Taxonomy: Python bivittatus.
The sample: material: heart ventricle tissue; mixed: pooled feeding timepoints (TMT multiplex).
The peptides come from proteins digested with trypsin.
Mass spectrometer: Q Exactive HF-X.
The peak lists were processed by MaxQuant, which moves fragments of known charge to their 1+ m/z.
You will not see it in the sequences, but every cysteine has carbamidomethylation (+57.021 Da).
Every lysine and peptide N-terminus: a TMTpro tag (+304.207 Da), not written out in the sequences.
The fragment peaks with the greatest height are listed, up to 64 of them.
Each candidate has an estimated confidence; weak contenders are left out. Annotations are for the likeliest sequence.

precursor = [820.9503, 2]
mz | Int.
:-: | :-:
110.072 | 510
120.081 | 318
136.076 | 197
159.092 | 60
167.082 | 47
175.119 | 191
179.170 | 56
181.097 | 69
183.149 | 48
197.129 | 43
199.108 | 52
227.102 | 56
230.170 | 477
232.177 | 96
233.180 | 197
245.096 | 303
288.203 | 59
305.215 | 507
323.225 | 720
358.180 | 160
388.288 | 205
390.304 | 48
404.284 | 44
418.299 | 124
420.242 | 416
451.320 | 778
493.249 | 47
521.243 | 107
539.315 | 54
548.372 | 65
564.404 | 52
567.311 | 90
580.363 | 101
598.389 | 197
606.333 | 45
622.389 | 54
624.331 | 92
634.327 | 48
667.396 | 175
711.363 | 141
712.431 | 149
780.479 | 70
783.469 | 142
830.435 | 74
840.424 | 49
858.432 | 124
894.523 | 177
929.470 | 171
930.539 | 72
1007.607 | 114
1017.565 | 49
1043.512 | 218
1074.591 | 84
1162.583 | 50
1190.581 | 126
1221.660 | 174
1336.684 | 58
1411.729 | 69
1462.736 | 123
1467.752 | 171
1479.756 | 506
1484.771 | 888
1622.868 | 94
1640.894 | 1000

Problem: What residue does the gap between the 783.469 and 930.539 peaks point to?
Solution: They sit 147.070 apart, and that matches phenylalanine (F) (residue mass 147.068).

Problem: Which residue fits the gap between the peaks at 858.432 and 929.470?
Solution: The gap equals 71.038 and corresponds to alanine (A), which has a residue mass of 71.037.

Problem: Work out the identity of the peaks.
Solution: Imm-F (120.081) | intact tag (305.215) | b1 (420.242) | y1 (451.320) | a2 (539.315) | b2 (567.311) | y2 (598.389) | b3 (624.331) | b4 (711.363) | y3 (712.431) | y4 (783.469) | a5 (830.435) | b5-H2O (840.424) | b5 (858.432) | b6 (929.470) | y5 (930.539) | y6 (1017.565) | b7 (1043.512) | y7 (1074.591) | a8 (1162.583) | b8 (1190.581) | y8 (1221.660) | precursor (1640.894)

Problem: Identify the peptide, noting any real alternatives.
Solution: DFGSFANFK, almost certain